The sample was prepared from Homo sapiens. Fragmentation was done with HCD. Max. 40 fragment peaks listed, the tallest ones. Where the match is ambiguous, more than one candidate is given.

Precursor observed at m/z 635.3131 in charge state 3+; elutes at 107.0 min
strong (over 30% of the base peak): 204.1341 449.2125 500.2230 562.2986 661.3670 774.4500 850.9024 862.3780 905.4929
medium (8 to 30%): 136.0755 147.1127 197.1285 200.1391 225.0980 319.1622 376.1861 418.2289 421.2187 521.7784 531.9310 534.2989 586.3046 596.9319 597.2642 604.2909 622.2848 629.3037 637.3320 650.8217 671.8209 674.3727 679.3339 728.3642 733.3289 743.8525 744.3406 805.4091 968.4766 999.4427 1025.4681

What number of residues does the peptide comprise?
The peptide is 17 residues long.

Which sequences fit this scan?
(-17.03)-QISHLVIMHEEGEVDGK - 0.99

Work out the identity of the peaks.
147.1127 y1, 197.1285 a2, 204.1341 y2, 225.0980 int(SH), 319.1622 y3, 418.2289 y4, 421.2187 a4, 449.2125 b4, 500.2230 y9++, 521.7784 b9++, 562.2986 b5, 586.3046 b10++, 604.2909 y6, 622.2848 y11++, 629.3037 parent-H2O+++, 650.8217 b11++, 661.3670 b6, 671.8209 y12++, 679.3339 b12++, 728.3642 y13++, 733.3289 y7, 743.8525 b13++, 774.4500 b7, 850.9024 b15++, 862.3780 y8, 905.4929 b8, 999.4427 y9

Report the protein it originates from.
Vinculin (VCL, P18206), residues 19 to 35.